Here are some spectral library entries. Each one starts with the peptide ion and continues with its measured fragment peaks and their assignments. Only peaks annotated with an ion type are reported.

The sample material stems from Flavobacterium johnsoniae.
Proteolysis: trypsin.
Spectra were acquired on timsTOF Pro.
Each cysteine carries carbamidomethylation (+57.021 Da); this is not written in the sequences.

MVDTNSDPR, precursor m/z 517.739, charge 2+
> 804.347|100 y7
> 272.171|21 y2
> 588.277|12 y5
> 903.413|9 y8
> 689.327|9 y6
> 763.295|6 b7
> 746.277|6 b7-NH3
> 787.323|3 y7-NH3
> 231.114|3 b2
> 346.138|2 b3
Probability: 90%